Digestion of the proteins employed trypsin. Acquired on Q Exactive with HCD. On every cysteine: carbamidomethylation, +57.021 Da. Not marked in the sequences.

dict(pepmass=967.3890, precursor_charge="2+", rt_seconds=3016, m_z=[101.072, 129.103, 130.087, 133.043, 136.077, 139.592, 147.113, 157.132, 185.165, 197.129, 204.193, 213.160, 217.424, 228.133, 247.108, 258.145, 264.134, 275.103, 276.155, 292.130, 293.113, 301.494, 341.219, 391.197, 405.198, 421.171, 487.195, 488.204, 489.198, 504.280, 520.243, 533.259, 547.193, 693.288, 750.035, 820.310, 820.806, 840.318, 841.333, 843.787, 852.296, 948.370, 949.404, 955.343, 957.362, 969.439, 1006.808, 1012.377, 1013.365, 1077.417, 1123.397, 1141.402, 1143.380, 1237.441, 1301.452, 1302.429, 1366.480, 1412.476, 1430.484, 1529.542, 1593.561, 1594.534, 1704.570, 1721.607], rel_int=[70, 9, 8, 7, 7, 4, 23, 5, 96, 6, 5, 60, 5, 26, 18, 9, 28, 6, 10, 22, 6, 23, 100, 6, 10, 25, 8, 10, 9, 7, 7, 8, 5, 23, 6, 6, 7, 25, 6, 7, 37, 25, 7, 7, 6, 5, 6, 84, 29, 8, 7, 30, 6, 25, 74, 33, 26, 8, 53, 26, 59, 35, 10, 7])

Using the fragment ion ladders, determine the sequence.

The neutral mass calculated from the precursor m/z 967.3890 and charge 2+ is 1932.763 Da.

y series, reading in from the C-terminus, initial value water plus a proton (19.018):
y1 147.113: +128.095 = K
y2 276.155: +129.042 = E
y3 405.198: +129.043 = E
y4 533.259: +128.061 = Q
y5 693.288: +160.029 = C(+57.02)
y6 840.318: +147.030 = M(+15.99)
y7 955.343: +115.025 = D
y8 1012.377: +57.034 = G
y9 1141.402: +129.025 = E
y10 1301.452: +160.050 = C(+57.02)
y11 1430.484: +129.032 = E
y12 1593.561: +163.077 = Y
y13 1721.607: +128.046 = Q
Last y ion to MH+: 212.16 = a gap, perhaps L/I + V

We read the b series from the N-terminus, starting from a proton (1.007):
b2 213.160: +212.153 = a gap, perhaps L/I + V
b3 341.219: +128.059 = Q
b4 504.280: +163.061 = Y

What the steps support is {212.153}QYECEGDM(+15.99)CQEEK; they leave the rest open.

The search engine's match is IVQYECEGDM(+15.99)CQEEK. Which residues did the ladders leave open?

Gap 212.153 -> IV (212.152)
The peptide's calculated mass is 1932.754 Da.

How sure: 99%
Assigned peaks: 147.113 y1; 276.155 y2; 405.198 y3; 533.259 y4; 693.288 y5; 840.318 y6; 955.343 y7; 1012.377 y8; 1141.402 y9; 1301.452 y10; 1430.484 y11; 1593.561 y12; 1721.607 y13; 213.160 b2; 341.219 b3; 504.280 b4; 1529.542 b12; 129.103 y1-H2O; 130.087 y1-NH3; 258.145 y2-H2O; 948.370 y8-CH4SO; 1123.397 y9-H2O; 1237.441 y10-CH4SO; 1412.476 y11-H2O; 1704.570 y13-NH3; 852.296 y13-H2O^2; 1077.417 b9-NH3; 185.165 a2; 228.133 VQ internal; 264.134 QY-CO internal; 275.103 YE-H2O internal; 292.130 QY internal; 293.113 YE internal; 391.197 VQY internal; 421.171 QYE internal; 520.243 VQYE internal; 101.072 immonium Q; 133.043 immonium C(cam); 136.077 immonium Y